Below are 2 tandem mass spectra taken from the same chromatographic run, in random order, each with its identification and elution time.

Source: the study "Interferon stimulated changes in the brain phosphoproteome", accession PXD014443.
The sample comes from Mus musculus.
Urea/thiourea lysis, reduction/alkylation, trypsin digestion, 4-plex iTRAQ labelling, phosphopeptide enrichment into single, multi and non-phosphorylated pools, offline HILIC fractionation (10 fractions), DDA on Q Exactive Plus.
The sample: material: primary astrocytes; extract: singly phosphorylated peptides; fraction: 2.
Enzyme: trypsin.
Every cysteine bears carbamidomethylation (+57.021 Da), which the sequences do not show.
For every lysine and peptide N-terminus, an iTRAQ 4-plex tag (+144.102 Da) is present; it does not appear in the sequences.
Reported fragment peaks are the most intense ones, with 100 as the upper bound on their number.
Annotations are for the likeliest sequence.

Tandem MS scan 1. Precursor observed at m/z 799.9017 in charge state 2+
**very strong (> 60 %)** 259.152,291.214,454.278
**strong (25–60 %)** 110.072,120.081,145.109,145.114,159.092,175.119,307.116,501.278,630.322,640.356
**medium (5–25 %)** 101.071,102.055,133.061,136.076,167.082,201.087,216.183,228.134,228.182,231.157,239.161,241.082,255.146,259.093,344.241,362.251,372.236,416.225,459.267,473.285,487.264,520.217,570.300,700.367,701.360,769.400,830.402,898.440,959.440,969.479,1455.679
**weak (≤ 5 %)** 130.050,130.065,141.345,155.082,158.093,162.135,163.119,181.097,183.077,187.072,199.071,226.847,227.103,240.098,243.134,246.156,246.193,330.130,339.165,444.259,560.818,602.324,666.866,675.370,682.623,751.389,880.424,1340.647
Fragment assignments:
  291.21 y1 +K
  454.28 y2 +Y
  640.36 y3 +W
  769.40 y4 +E
  898.44 y5 +E
  969.48 y6 +A
  1340.65 y9 +LQ(+0.98)E
  259.15 b1 +N
  372.24 b2 +L
  501.28 b3 +Q(+0.98)
  630.32 b4 +E
  701.36 b5 +A
  830.40 b6 +E
  959.44 b7 +E
  751.39 y4-H2O
  880.42 y5-H2O
  231.16 a1
  344.24 a2
  473.29 a3
  602.32 a4
  183.08 internal-EA-H2O
  201.09 internal-EA
  241.08 internal-Q(+0.98)E-H2O
  243.13 internal-LQ(+0.98)
  259.09 internal-Q(+0.98)E
  330.13 internal-Q(+0.98)EA
  102.06 imm(E)
  136.08 imm(Y)
  159.09 imm(W)
  145.11 cleaved tag
Best match: NLQ(+0.98)EAEEWYK (confidence 99%)
Elution time: 110.5 minutes

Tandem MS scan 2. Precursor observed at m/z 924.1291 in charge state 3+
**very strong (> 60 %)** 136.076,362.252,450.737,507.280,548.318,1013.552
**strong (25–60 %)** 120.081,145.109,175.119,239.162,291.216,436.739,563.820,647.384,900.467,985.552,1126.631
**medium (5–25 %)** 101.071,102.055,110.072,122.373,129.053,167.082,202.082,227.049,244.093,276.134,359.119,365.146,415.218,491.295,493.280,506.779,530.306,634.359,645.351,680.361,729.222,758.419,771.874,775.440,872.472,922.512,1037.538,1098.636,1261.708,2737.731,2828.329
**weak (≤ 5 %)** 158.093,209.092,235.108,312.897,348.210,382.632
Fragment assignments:
  291.22 y1 +K
  362.25 y2 +A
  491.30 y3 +Q(+0.98)
  548.32 y4 +G
  647.38 y5 +V
  775.44 y6 +Q
  922.51 y7 +F
  1037.54 y8 +D
  415.22 b6^2
  900.47 b7 +A
  450.74 b7^2
  1013.55 b8 +I
  507.28 b8^2
  1126.63 b9 +I
  563.82 b9^2
  645.35 b10^2 +Y
  530.31 y4-H2O
  758.42 y6-NH3
  680.36 b11-NH3^2
  872.47 a7
  985.55 a8
  1098.64 a9
  202.08 internal-SN
  244.09 internal-EN
  276.13 internal-FQ
  359.12 internal-NED
  365.15 internal-YSN
  101.07 imm(Q)
  102.06 imm(E)
  120.08 imm(F)
  136.08 imm(Y)
  145.11 cleaved tag
Best match: TSRPENAIIYSNNEDFQVGQ(+0.98)AK (confidence 99%)
Elution time: 101.0 minutes